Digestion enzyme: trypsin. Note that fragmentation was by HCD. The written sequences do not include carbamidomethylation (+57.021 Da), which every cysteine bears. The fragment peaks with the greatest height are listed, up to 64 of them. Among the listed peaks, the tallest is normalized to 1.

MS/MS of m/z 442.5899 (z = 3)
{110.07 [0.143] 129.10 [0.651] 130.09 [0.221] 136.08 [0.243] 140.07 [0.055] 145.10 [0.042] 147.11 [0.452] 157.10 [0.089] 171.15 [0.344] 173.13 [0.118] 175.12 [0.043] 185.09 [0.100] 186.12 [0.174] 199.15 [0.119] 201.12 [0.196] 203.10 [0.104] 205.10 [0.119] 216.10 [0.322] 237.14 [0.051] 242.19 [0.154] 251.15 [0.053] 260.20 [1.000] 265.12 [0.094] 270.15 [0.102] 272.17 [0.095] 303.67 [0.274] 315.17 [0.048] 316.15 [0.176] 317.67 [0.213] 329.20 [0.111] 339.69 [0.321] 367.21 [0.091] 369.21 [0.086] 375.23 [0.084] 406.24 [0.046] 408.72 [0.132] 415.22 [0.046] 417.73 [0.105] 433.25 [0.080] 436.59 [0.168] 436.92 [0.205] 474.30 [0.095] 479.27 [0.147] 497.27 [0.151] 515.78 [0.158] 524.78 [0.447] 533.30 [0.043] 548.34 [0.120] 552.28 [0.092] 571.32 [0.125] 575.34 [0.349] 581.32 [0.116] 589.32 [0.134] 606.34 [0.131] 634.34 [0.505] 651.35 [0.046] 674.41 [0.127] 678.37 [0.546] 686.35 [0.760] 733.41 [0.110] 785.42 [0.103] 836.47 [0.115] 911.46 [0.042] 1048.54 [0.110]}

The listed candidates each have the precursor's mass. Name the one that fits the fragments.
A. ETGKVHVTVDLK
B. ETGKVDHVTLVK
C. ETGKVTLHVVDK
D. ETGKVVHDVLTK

Best fit: A

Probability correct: 99%
Ion assignments:
110.07 imm. H
129.10 y1-H2O+
130.09 y1-NH3+
147.11 y1+
173.13 internal-VT-CO
186.12 internal-GK
201.12 internal-VT
203.10 a2+
237.14 internal-VH
242.19 y2-H2O+
260.20 y2+
316.15 internal-TVD
317.67 b6-H2O++
329.20 y6-NH3++
367.21 b7-H2O++
375.23 y3+
406.24 y7++
415.22 internal-VTVD
417.73 b8-H2O++
436.59 p-H2O+++
436.92 p-H2O+++ M+1
474.30 y4+
497.27 b5-H2O+
524.78 b10-H2O++
548.34 y10++
575.34 y5+
581.32 b11-H2O++
634.34 b6-H2O+
674.41 y6+
733.41 b7-H2O+
1048.54 b10-H2O+